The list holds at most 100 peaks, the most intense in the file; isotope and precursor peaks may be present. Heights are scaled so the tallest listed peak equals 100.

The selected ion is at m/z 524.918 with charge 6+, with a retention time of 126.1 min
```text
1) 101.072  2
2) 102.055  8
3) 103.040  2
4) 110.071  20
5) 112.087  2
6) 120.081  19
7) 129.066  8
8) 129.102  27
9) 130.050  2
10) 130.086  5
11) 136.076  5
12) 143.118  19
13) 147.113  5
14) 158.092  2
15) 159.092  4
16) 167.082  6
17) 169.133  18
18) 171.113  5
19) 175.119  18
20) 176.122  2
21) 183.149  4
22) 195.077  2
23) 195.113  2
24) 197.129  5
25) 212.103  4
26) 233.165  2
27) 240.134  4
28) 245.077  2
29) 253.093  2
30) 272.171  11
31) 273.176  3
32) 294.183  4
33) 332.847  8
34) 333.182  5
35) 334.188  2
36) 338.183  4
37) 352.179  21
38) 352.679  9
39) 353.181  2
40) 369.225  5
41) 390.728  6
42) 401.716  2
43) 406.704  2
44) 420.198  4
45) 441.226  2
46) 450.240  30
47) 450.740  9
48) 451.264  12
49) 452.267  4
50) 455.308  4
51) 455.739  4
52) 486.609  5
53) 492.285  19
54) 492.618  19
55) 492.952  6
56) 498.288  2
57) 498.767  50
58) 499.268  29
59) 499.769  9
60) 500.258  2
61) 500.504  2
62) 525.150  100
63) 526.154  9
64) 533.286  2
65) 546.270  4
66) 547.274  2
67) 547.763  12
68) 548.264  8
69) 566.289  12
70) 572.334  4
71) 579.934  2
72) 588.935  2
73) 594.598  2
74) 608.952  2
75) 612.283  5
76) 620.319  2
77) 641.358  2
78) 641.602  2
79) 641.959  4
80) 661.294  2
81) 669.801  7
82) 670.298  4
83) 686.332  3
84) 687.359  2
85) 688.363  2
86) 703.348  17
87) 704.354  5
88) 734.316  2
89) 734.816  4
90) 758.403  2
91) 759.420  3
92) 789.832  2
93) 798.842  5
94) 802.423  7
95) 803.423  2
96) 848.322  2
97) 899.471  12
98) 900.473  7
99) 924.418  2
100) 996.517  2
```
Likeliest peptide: AVKRPNEDS(ph)DEDEEKGAVVPPVHDIYR (confidence 99%)
Mods: phosphorylation on S9
Chemical formula: C131H207N38O50P
Monoisotopic mass: 3143.4561 Da
Share of listed intensity explained: 59%
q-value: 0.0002
Protein: Cleavage stimulation factor subunit 3 (CSTF3, Q12996)
Residues: 683-709
Protein's organism: Homo sapiens
Matched peaks:
498.77,y(8)++
450.24,y(7)++
499.27,y(8)++ iso1
352.18,y(5)++
110.07,immonium H
143.12,a(2)+
175.12,y(1)+
169.13,internal VP-CO
703.35,y(5)+
451.26,y(3)+
899.47,y(7)+
566.29,y(4)+
547.76,b(10)-H3PO4++
352.68,y(5)++ iso1
450.74,y(7)++ iso1
499.77,y(8)++ iso2
129.07,internal GA
548.26,b(10)-H3PO4++ iso1
102.06,immonium E
332.85,y(8)+++
802.42,y(6)+
669.80,b(12)-H3PO4++
900.47,y(7)+ iso1
171.11,b(2)+
333.18,y(8)+++ iso1
704.35,y(5)+ iso1
798.84,b(14)-H3PO4++
197.13,internal VP
136.08,immonium Y
612.28,b(11)-H3PO4++
455.31,b(4)+
670.30,b(12)-H3PO4++ iso1
338.18,y(2)+
455.74,b(8)++
212.10,internal PN
452.27,y(3)+ iso1
546.27,internal PPVHD
294.18,internal VPP
734.82,b(13)-H3PO4++ iso1
686.33,y(5)-NH3+
195.11,internal PP
401.72,y(6)++
996.52,y(8)+
734.32,b(13)-H3PO4++
253.09,internal HD
101.07,internal GA-CO
245.08,internal ED
112.09,immonium R-NH3
176.12,y(1)+ iso1
803.42,y(6)+ iso1
547.27,internal PPVHD iso1
158.09,y(1)-NH3+
334.19,internal PVH
353.18,y(5)++ iso2

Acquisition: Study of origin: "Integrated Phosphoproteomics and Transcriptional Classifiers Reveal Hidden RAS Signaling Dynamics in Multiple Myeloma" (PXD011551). The sample comes from Homo sapiens. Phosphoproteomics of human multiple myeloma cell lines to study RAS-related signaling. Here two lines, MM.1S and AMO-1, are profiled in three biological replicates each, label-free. Sample details: health: multiple myeloma; strain: AMO-1; extract: phosphopeptide enrichment (Fe3+-IMAC). The proteins had been digested by trypsin. The peptide ions were fragmented by HCD; the mass spectrometer was Q Exactive Plus.